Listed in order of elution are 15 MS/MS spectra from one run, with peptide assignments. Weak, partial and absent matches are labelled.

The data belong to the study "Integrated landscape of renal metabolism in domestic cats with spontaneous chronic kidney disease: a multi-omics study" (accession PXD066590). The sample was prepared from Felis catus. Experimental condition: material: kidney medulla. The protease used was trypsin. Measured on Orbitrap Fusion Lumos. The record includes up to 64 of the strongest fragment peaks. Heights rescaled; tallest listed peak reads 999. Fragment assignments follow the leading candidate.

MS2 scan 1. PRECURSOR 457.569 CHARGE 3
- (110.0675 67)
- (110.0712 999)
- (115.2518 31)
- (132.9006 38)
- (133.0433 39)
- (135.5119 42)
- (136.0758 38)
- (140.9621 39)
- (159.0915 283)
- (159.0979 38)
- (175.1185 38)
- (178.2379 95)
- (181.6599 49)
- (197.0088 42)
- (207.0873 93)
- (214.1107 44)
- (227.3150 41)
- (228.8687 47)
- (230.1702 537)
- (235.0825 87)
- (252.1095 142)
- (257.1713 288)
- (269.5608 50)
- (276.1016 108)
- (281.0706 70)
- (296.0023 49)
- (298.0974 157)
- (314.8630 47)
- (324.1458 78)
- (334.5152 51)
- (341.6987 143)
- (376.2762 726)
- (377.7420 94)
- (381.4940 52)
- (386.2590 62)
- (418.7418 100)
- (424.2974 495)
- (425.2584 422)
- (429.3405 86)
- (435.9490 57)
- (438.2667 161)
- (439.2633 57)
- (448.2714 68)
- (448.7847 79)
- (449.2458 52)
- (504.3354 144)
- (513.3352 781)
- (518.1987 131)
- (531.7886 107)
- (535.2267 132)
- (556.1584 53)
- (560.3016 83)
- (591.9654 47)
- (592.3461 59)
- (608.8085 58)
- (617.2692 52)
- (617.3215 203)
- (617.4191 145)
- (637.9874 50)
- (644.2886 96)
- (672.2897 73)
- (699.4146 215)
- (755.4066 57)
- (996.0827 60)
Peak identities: 110.0712 [Imm-H] | 513.3352 [y2] | 376.2762 [y1] | 230.1702 [intact tag] | 257.1713 [y2++] | 159.0915 [Imm-W] | 699.4146 [y3] | 617.3215 [y8++] | 341.6987 [y3-NH3++] | 252.1095 [b2] | 535.2267 [b5] | 518.1987 [b5-NH3] | 531.7886 [y6++] | 418.7418 [y4++] | 644.2886 [a6] | 235.0825 [b2-NH3] | 560.3016 [y7++] | 324.1458 [int(HW)] | 672.2897 [b6] | 608.8085 [y8-NH3++]
Best hit: HNGPEHWHK(tmt) - 99%
Order taken from the database: P4-E5

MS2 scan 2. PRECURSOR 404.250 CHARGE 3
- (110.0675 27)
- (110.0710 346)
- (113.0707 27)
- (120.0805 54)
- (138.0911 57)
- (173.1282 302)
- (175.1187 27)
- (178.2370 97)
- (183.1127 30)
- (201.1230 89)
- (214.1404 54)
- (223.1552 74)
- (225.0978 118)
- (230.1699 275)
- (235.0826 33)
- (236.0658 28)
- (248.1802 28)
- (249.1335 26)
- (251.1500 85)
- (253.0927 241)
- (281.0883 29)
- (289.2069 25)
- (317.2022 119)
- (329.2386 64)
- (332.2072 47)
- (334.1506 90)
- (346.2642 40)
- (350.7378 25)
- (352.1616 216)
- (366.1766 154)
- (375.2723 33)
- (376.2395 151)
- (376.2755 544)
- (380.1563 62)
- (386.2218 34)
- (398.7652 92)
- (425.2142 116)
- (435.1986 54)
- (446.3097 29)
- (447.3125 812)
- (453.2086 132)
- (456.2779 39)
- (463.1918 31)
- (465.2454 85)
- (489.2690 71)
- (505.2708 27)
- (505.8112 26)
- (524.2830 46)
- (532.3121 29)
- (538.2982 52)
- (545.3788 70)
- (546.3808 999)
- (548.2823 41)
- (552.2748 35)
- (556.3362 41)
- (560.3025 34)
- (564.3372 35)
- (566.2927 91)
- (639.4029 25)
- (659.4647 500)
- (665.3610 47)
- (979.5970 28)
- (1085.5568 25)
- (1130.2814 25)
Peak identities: 546.3808 [y3] | 447.3125 [y2] | 376.2755 [y1] | 659.4647 [y4] | 110.0710 [Imm-H] | 173.1282 [a2] | 230.1699 [intact tag] | 253.0927 [int(DH)] | 352.1616 [int(VDH)] | 366.1766 [int(DHL)] | 453.2086 [int(TVDH)] | 225.0978 [int(DH-CO)] | 398.7652 [y5++] | 201.1230 [b2] | 465.2454 [int(VDHL)] | 251.1500 [int(HL)] | 223.1552 [int(HL-CO)] | 665.3610 [b6] | 524.2830 [a5] | 556.3362 [y8++] | 456.2779 [y6++] | 552.2748 [b5] | 183.1127 [b2-H2O] | 505.8112 [y7++]
Best hit: VTVDHLVAK(tmt) - 99%
Order taken from the database: none

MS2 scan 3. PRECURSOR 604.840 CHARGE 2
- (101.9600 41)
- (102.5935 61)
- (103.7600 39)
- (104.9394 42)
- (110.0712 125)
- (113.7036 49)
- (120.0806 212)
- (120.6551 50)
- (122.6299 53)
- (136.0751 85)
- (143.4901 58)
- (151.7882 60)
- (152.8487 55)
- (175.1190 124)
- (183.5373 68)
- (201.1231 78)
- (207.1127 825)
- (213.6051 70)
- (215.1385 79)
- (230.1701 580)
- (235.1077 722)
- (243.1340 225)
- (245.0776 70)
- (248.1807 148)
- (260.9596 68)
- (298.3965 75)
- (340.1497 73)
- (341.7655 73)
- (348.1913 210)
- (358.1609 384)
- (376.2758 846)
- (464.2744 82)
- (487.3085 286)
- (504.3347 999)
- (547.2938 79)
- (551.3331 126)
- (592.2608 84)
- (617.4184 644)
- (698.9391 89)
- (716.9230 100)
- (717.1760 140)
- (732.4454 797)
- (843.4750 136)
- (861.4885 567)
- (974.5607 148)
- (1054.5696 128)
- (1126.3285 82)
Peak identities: 504.3347 [y2] | 376.2758 [y1] | 207.1127 [a2] | 732.4454 [y4] | 235.1077 [b2] | 617.4184 [y3] | 230.1701 [intact tag] | 861.4885 [y5] | 358.1609 [int(LED)] | 487.3085 [y2-NH3] | 243.1340 [int(LE)] | 120.0806 [Imm-F] | 348.1913 [b3] | 843.4750 [y5-H2O] | 592.2608 [b5] | 215.1385 [int(LE-CO)] | 340.1497 [int(LED-H2O)] | 245.0776 [int(ED)]
Best hit: SFLEDIQK(tmt) - 99%
Order taken from the database: S1-F2

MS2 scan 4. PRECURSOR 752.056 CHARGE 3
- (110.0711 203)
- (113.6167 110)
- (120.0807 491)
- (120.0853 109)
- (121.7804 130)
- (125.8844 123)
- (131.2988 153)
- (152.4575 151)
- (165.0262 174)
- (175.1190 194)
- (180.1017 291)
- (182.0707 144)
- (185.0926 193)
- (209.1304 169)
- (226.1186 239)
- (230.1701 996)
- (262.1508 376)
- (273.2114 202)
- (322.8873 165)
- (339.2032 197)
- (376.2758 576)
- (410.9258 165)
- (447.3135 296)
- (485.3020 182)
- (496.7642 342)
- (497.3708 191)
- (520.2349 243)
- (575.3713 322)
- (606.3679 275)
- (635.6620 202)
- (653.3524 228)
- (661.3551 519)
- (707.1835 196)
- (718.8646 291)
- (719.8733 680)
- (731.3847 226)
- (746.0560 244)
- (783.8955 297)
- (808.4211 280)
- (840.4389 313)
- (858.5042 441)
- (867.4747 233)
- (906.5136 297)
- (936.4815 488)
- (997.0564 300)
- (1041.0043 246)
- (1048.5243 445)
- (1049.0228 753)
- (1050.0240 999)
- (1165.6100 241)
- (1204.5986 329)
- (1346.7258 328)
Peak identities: 230.1701 [intact tag] | 661.3551 [b4] | 120.0807 [Imm-F] | 936.4815 [b6] | 262.1508 [y2] | 496.7642 [y6++] | 1204.5986 [y8] | 808.4211 [b5] | 746.0560 [precursor-NH3+++] | 520.2349 [y4] | 867.4747 [b11++] | 273.2114 [a1] | 339.2032 [int(QLP)] | 175.1190 [y1]
Best hit: (tmt)-AC(cam)TVFQLPDK(tmt)DEESR at M+1 - 99%
Order taken from the database: A1-V4, P8-D9, K10-D11

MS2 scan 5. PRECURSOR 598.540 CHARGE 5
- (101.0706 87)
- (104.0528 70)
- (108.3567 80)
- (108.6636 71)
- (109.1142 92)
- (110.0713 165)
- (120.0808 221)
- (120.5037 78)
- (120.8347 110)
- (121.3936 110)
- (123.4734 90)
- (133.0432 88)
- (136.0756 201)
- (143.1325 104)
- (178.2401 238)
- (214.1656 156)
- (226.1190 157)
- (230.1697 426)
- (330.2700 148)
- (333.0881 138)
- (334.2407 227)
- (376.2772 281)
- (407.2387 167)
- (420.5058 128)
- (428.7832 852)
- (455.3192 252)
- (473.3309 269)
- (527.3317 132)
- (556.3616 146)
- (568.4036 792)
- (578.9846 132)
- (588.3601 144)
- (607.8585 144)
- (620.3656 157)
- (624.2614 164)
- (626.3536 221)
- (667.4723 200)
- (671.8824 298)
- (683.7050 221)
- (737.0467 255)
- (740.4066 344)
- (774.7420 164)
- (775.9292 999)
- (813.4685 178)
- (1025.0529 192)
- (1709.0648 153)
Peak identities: 775.9292 [y11++] | 428.7832 [y5++] | 568.4036 [b3] | 230.1697 [intact tag] | 740.4066 [y10++] | 671.8824 [y9++] | 376.2772 [y1] | 473.3309 [y2] | 737.0467 [y17+++] | 455.3192 [b2] | 334.2407 [b4++] | 626.3536 [y14+++] | 683.7050 [y16+++] | 667.4723 [b4] | 1025.0529 [y16++] | 110.0713 [Imm-H] | 774.7420 [y18+++] | 330.2700 [a1] | 333.0881 [int(C(cam)GD)] | 133.0432 [Imm-C(cam)]
Best hit: K(tmt)PLVLC(cam)GDLNVAHEEIDLRNPK(tmt) - 99%
Order taken from the database: K1-P2, G7-D8, L9-V11, E14-D17, L18-N20

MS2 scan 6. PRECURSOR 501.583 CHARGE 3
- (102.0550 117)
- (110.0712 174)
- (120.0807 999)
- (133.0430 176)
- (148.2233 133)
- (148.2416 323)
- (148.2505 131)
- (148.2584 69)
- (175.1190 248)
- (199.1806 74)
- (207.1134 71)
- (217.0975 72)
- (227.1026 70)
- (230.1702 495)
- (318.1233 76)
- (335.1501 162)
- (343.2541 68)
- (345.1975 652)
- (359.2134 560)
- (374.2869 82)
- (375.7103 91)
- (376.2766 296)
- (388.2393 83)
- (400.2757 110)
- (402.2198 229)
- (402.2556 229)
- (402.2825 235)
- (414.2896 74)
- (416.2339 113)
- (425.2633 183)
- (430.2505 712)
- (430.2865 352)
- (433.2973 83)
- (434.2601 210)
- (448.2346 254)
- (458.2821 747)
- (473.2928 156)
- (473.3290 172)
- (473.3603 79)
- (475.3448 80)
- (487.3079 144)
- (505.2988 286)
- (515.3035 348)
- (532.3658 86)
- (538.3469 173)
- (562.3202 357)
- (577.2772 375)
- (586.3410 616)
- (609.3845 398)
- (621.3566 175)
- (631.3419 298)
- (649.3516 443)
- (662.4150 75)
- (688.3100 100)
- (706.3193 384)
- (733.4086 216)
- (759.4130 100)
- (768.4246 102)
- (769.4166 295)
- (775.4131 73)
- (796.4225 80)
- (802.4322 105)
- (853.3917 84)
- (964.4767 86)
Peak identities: 120.0807 [Imm-F] | 230.1702 [intact tag] | 649.3516 [b5] | 706.3193 [y5] | 577.2772 [y4] | 562.3202 [b4] | 631.3419 [b5-H2O] | 505.2988 [b3] | 448.2346 [y3] | 175.1190 [y1] | 434.2601 [b2] | 133.0430 [Imm-C(cam)] | 621.3566 [a5] | 335.1501 [y2] | 102.0550 [Imm-E] | 768.4246 [a6] | 688.3100 [y5-H2O] | 853.3917 [y6] | 796.4225 [b6] | 318.1233 [y2-NH3]
Best hit: (tmt)-GFAGSFEELC(cam)R at M+1 - 99%
Order taken from the database: G1-F2

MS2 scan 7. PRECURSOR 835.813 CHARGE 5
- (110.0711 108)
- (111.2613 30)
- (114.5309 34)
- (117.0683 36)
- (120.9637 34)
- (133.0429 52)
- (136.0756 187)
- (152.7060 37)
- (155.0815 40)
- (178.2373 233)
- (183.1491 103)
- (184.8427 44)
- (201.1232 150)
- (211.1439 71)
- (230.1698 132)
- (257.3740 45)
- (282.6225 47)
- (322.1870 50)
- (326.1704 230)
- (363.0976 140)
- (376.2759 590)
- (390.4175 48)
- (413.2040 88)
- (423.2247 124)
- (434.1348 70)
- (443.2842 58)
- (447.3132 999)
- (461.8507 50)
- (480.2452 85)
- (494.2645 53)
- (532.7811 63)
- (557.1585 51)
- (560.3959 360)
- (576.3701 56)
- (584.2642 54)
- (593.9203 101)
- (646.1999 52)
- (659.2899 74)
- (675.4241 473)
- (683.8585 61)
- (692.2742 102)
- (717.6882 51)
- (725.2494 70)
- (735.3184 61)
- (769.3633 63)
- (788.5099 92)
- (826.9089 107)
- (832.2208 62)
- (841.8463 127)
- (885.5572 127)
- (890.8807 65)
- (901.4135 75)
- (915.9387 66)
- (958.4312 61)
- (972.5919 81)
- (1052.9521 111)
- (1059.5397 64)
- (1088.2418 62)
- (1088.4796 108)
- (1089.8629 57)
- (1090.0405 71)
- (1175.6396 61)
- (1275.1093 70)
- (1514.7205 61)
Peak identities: 447.3132 [y2] | 376.2759 [y1] | 675.4241 [y4] | 560.3959 [y3] | 326.1704 [int(PLD)] | 136.0756 [Imm-Y] | 201.1232 [int(SI)] | 363.0976 [b3] | 230.1698 [intact tag] | 885.5572 [y6] | 841.8463 [b16++] | 423.2247 [int(PPLD)] | 1052.9521 [b20++] | 110.0711 [Imm-H] | 1088.4796 [b21++] | 183.1491 [int(PL-CO)] | 692.2742 [b13++] | 593.9203 [b17+++] | 788.5099 [y5] | 413.2040 [int(SPLD)] | 972.5919 [y7] | 659.2899 [int(PHATHD)] | 211.1439 [int(PL)] | 725.2494 [b7] | 434.1348 [b4] | 443.2842 [y6++] | 494.2645 [int(PPLDA)] | 133.0429 [a1] | 461.8507 [b13+++] | 155.0815 [int(GP)]
Best hit: C(cam)SDAAGYPHATHDLEGPPLDAYSIQGQHTISPLDLAK(tmt) - 90%
Order taken from the database: C1-D3, A5-Y7, P8-D13, L14-G16, P18-D20, Y22-I30

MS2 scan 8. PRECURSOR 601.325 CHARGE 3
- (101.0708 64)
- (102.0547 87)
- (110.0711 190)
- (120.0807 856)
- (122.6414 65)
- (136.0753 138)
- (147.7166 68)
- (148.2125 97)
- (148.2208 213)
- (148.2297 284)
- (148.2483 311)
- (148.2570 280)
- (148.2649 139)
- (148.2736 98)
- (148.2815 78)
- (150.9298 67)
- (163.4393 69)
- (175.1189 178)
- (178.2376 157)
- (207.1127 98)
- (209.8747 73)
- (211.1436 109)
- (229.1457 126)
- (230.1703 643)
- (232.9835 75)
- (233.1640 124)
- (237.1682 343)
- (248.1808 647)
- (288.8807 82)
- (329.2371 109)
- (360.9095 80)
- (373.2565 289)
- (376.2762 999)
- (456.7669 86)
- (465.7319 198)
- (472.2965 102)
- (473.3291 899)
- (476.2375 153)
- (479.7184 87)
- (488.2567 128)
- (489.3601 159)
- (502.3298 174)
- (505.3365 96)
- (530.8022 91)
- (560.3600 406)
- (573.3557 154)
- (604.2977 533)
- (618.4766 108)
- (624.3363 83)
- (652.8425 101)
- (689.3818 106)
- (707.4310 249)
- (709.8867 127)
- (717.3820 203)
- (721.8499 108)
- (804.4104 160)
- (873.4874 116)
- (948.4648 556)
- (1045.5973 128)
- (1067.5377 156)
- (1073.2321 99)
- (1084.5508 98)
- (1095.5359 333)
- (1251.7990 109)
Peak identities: 376.2762 [y1] | 473.3291 [y2] | 120.0807 [Imm-F] | 230.1703 [intact tag] | 948.4648 [b7] | 604.2977 [b3] | 560.3600 [y3] | 237.1682 [y2++] | 1095.5359 [b8] | 707.4310 [y4] | 717.3820 [b4] | 804.4104 [b5] | 1067.5377 [a8] | 476.2375 [b2] | 689.3818 [a4] | 101.0708 [Imm-Q]
Best hit: (tmt)-MDQISSGFFSPK(tmt) - 99%
Order taken from the database: M1-D2, S6-G7

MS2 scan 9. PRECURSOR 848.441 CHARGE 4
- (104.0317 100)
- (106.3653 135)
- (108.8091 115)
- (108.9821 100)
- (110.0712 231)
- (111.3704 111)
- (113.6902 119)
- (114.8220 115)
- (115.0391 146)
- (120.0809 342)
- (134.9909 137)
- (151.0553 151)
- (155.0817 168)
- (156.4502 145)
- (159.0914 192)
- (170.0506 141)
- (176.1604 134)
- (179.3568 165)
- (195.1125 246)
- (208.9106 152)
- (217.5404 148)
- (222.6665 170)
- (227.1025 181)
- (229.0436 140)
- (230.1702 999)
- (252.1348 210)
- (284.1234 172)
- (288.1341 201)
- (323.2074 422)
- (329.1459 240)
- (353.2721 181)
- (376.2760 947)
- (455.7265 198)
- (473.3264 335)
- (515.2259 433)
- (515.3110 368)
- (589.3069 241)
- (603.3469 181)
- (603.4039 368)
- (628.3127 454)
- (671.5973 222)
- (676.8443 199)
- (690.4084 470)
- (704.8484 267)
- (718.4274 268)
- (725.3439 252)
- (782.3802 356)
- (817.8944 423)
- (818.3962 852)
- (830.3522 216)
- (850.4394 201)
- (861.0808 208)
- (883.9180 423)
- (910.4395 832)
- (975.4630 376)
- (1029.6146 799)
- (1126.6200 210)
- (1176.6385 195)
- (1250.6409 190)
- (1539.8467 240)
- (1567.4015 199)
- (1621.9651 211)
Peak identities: 230.1702 [intact tag] | 376.2760 [y1] | 818.3962 [b14++ 13C] | 910.4395 [b6] | 1029.6146 [y7] | 690.4084 [y11++] | 817.8944 [b14++] | 603.4039 [y3] | 515.3110 [y7++] | 782.3802 [b5] | 120.0809 [Imm-F] | 718.4274 [y4] | 704.8484 [b12++] | 589.3069 [b9++] | 329.1459 [int(SSGP)] | 110.0712 [Imm-H] | 252.1348 [int(PPG)] | 455.7265 [b6++] | 284.1234 [int(GPE)]
Best hit: (tmt)-AC(cam)PSHQPGISSGPEMPFPPGVPTLDNIK(tmt) at M+2 - 90%
Order taken from the database: A1-H5, P7-I9, S10-G12, P13-E14, M15-F17, P18-V21, P22-L24, N26-I27

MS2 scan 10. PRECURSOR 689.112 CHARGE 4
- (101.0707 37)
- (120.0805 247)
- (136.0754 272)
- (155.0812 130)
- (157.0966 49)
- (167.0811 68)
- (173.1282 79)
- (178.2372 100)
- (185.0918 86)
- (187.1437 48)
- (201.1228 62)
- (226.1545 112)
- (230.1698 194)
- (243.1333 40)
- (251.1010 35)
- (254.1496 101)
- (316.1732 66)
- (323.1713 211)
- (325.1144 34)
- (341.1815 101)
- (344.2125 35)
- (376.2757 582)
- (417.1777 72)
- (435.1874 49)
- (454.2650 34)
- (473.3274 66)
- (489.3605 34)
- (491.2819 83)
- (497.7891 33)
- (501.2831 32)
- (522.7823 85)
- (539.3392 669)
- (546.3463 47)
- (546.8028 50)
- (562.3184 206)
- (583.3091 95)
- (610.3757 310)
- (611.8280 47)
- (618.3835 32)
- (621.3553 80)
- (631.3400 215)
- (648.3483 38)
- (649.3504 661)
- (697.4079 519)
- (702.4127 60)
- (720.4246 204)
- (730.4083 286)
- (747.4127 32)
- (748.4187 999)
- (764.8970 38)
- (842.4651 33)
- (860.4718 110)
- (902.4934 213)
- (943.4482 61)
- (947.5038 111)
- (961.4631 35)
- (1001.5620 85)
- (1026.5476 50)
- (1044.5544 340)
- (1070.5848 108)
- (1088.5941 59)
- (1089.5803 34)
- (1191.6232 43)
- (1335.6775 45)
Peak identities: 748.4187 [b5] | 539.3392 [y2] | 649.3504 [b4] | 376.2757 [y1] | 697.4079 [y4] | 1044.5544 [y7] | 610.3757 [y3] | 730.4083 [b5-H2O] | 136.0754 [Imm-Y] | 120.0805 [Imm-F] | 631.3400 [b4-H2O] | 902.4934 [b7] | 562.3184 [b3] | 720.4246 [a5] | 230.1698 [intact tag] | 155.0812 [int(PG)] | 947.5038 [y6] | 860.4718 [y5] | 1070.5848 [b9-H2O] | 254.1496 [int(VPG)] | 341.1815 [int(SVPG)] | 583.3091 [int(PGVSLE)] | 185.0918 [int(PS)] | 522.7823 [y7++] | 1001.5620 [b8] | 491.2819 [b2] | 621.3553 [a4] | 173.1282 [int(SL-CO)] | 167.0811 [int(PS-H2O)] | 201.1228 [int(SL)] | 1088.5941 [b9] | 1026.5476 [y7-H2O] | 157.0966 [int(GV)] | 435.1874 [int(PSYS)] | 1335.6775 [y10] | 1191.6232 [y8] | 243.1333 [int(LE)] | 344.2125 [b1] | 251.1010 [int(SY)] | 454.2650 [int(PGVSL)] | 842.4651 [y5-H2O]
Best hit: (tmt)-NFASVPGVSLESGSFPSYSAYK(tmt) at M+1 - 99%
Order taken from the database: P6-G7, L10-S12, G13-S14

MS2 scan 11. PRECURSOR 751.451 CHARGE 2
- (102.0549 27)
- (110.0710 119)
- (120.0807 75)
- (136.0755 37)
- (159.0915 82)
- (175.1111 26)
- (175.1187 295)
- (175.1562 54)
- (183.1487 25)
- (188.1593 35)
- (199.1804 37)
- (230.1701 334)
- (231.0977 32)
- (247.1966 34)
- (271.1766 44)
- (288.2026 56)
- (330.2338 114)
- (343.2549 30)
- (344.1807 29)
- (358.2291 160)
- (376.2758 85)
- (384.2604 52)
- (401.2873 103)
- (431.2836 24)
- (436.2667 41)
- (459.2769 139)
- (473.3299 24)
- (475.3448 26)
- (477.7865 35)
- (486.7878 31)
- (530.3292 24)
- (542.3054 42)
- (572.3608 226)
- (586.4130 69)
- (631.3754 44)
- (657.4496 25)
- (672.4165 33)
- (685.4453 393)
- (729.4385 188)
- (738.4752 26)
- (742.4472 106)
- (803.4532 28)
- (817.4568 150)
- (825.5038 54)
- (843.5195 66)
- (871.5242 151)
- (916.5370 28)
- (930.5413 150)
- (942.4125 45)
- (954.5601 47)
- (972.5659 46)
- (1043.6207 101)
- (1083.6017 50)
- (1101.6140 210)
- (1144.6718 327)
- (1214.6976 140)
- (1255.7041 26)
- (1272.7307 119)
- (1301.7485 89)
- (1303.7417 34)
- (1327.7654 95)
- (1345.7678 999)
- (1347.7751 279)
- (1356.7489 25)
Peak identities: 685.4453 [b4] | 230.1701 [intact tag] | 1144.6718 [y9] | 175.1187 [y1] | 572.3608 [b3] | 1101.6140 [b7] | 358.2291 [b1] | 871.5242 [b5] | 930.5413 [y7] | 817.4568 [y6] | 1214.6976 [b8] | 459.2769 [b2] | 330.2338 [a1] | 742.4472 [precursor-H2O++] | 401.2873 [y3] | 1043.6207 [y8] | 159.0915 [Imm-W] | 288.2026 [y2] | 384.2604 [y3-NH3] | 1083.6017 [b7-H2O] | 954.5601 [b6-H2O] | 972.5659 [b6] | 631.3754 [y5] | 271.1766 [y2-NH3] | 231.0977 [int(TE)] | 344.1807 [int(TEL)] | 102.0549 [Imm-E] | 657.4496 [a4] | 530.3292 [y4] | 431.2836 [a2]
Best hit: (tmt)-QTLLWTELIR - 99%
Order taken from the database: none

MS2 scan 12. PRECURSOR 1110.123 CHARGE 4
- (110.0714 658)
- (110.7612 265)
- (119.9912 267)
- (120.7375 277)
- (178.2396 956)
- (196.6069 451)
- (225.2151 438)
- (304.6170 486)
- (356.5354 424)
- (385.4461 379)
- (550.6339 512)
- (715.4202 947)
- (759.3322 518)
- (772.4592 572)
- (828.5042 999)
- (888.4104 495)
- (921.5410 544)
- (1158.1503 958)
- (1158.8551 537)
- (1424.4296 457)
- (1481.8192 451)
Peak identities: 828.5042 [b11++] | 1158.1503 [b17++] | 715.4202 [b5] | 110.0714 [Imm-H] | 921.5410 [b12++]
Best hit: (tmt)-LGSDLK(tmt)LEDILWSGLTDQHIQLPM(ox)AITAENLAVK(tmt) at M+1 - 35%; else none of these - 65%

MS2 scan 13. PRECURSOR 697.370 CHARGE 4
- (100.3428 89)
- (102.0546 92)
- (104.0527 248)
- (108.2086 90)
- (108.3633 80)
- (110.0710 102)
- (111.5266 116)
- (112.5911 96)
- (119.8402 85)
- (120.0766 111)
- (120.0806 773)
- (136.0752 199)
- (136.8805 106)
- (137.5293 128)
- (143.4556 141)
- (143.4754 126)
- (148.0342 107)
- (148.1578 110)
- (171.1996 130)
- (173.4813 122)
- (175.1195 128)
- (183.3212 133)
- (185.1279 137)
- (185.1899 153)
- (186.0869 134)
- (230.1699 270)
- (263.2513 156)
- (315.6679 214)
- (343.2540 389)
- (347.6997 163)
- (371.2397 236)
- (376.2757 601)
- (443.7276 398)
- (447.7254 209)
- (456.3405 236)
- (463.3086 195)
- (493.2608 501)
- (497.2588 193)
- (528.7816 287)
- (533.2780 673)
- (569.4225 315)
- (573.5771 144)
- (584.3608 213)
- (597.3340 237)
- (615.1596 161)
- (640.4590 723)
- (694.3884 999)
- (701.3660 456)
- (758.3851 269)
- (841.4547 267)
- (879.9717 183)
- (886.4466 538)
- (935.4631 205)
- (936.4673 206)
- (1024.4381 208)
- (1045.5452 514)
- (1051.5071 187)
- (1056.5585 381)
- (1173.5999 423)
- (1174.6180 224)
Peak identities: 694.3884 [y6] | 120.0806 [Imm-F] | 533.2780 [b3] | 886.4466 [b7] | 1045.5452 [y9] | 701.3660 [b5] | 1173.5999 [y10] | 1056.5585 [b9] | 230.1699 [intact tag] | 758.3851 [b6] | 841.4547 [y7] | 597.3340 [y5] | 371.2397 [y3] | 347.6997 [y6++] | 175.1195 [y1] | 102.0546 [Imm-E]
Best hit: (tmt)-TSDPAGQVAIAC(cam)LVQGFFPPEPVR at M+1 - 99%
Order taken from the database: T1-D3, P4-A5, V8-A9, I10-V14, G16-F17, P20-E21, P22-V23

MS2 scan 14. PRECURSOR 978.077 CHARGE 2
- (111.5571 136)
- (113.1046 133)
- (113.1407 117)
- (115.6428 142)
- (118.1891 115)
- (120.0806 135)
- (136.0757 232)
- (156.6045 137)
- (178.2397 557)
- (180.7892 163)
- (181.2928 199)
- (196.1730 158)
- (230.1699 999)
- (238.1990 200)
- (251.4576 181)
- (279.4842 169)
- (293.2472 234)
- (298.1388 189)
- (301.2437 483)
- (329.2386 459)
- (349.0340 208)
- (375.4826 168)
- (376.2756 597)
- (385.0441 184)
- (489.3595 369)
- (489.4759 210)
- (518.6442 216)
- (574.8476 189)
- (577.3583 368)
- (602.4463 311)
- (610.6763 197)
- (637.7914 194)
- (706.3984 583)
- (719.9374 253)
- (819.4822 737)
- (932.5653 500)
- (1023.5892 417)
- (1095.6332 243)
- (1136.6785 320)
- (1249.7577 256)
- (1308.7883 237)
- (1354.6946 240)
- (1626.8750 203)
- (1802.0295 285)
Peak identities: 230.1699 [intact tag] | 819.4822 [b5] | 376.2756 [y1] | 706.3984 [b4] | 932.5653 [b6] | 301.2437 [a1] | 329.2386 [b1] | 1023.5892 [y6] | 489.3595 [y2] | 577.3583 [b3] | 1136.6785 [y7] | 602.4463 [y3] | 1249.7577 [y8] | 1095.6332 [b7] | 136.0757 [Imm-Y] | 120.0806 [Imm-F]
Best hit: (tmt)-VTFELLYEELLK(tmt) - 75%; else none of these - 25%

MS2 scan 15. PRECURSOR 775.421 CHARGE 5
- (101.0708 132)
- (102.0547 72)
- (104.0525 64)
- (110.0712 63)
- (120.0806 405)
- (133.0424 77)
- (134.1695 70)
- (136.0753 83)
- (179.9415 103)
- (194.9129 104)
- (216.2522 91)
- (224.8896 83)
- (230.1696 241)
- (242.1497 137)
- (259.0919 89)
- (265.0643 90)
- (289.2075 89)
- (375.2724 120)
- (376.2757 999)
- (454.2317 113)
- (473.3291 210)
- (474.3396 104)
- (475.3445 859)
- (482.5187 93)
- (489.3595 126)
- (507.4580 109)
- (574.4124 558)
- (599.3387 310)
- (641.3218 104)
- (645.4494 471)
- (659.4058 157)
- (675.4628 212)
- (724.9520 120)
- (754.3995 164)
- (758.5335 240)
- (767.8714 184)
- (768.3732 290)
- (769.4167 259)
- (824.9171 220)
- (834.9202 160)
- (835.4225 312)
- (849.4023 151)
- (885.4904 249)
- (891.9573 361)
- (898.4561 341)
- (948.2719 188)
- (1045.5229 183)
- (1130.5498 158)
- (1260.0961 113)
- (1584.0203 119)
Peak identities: 376.2757 [y1] | 475.3445 [y2] | 574.4124 [y3] | 645.4494 [y4] | 120.0806 [Imm-F] | 898.4561 [b6] | 230.1696 [intact tag] | 758.5335 [y5] | 1045.5229 [b7] | 754.3995 [b4] | 1130.5498 [b17++] | 242.1497 [int(QI)] | 101.0708 [Imm-Q] | 641.3218 [b3] | 259.0919 [int(EE)] | 136.0753 [Imm-Y] | 102.0547 [Imm-E] | 104.0525 [Imm-M]
Best hit: (tmt)-YM(ox)TISGFQIEETIDRETSGNLEQLLLAVVK(tmt) at M+1 - 75%; else (tmt)-YM(ox)TISGFQIEETIDRETSGN(deam)LEQLLLAVVK(tmt) - 10%
A deamidated peptide is hard to tell from a heavier isotope of the unmodified one.